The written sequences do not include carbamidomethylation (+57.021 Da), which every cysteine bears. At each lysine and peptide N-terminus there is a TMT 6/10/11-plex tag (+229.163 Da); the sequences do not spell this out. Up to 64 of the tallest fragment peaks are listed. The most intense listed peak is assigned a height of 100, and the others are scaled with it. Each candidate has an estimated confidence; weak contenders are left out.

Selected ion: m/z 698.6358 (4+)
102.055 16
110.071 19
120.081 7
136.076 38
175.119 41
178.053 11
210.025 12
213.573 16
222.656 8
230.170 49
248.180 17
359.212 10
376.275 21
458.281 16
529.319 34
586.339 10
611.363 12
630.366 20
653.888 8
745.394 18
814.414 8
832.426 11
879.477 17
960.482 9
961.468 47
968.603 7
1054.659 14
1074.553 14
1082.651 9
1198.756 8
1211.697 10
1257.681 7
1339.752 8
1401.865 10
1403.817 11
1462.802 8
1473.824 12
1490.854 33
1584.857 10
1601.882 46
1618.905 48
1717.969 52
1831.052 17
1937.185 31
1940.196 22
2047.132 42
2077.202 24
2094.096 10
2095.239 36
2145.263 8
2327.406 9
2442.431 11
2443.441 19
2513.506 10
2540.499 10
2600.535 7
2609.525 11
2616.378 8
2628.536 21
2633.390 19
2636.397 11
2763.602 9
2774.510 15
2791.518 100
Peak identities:
mz,ion
175.119,y1 +R
222.656,y3^2 +LR
1403.817,y10
1490.854,y11 +S
1618.905,y12 +Q
1717.969,y13 +V
1831.052,y14 +L
2047.132,y16 +SE
359.212,b1 +E
458.281,b2 +V
529.319,b3 +A
630.366,b4 +T
745.394,b5 +N[+0.9840]
832.426,b6 +S
961.468,b7 +E
1074.553,b8 +L
1473.824,y11-NH3
1601.882,y12-NH3
814.414,b6-H2O
2791.518,p
102.055,imm(E)
230.170,cleaved tag
Rank 1: EVATN[+0.9840]SELVQSGKSEISELRR
ID confidence: very high, 99%
Elemental formula: C112[13C]8H205N31[15N]2O42
Matched intensity: 53%
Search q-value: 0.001
Measured neutral mass: 2790.514 Da
Stretches of unproven order: G12-E18, L19-R20

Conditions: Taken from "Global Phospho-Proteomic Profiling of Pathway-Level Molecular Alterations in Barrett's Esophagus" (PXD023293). The analysed material came from Homo sapiens. Recorded for this sample: material: esophageal biopsy; multiplexed: Barrett's esophagus, paired adjacent normal and non-Barrett's control biopsies. Peptides were produced with trypsin as the protease. Mass spectrometer: Q Exactive HF-X. The software merged each recognised isotope cluster into one peak at charge 1.